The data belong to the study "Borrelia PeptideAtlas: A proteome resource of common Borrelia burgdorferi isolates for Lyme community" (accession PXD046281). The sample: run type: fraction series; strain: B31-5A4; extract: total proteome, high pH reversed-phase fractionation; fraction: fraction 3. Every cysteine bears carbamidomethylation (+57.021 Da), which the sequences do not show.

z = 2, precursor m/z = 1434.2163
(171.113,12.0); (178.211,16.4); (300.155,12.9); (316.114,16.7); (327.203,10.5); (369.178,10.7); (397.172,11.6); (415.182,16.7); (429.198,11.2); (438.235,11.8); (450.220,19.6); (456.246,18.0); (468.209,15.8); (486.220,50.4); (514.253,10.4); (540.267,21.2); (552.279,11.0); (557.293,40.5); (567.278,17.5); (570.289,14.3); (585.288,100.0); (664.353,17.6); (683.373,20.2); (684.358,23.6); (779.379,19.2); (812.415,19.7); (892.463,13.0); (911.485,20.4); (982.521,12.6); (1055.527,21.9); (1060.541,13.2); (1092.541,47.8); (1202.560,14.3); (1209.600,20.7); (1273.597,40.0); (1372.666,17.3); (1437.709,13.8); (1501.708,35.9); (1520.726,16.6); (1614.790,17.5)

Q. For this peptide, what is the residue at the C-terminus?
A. K, that is, lysine.

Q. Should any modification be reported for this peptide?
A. Yes, this peptide carries oxidation on M19.

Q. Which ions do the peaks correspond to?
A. y4 at 450.220, y6 +TI at 664.353, y7 +D at 779.379, y8 +L at 892.463, y9 +Y at 1055.527, y10 +M[Oxidation] at 1202.560, y11 +A at 1273.597, y12 +V at 1372.666, y13 +E at 1501.708, y14 +I at 1614.790, y21²⁺ at 1092.541, b2 +AV at 171.113, b3 +E at 300.155, b4 +E at 429.198, b5 +G at 486.220, b6 +V at 585.288, b7 +V at 684.358, y11-CH4SO at 1209.600, y13-CH4SO at 1437.709, y21-CH4SO²⁺ at 1060.541, b5-H2O at 468.209, b6-H2O at 567.278, a6 at 557.293, internal-EEG at 316.114, internal-VEEG at 415.182

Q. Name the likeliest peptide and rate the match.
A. AVEEGVVPGGGSTLIEVAM[Oxidation]YLDTIDTSK
Posterior probability: 0.99
Alternatives: none close

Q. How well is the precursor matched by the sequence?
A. The m/z calculates to 1434.2152, so the error is +0.8 ppm.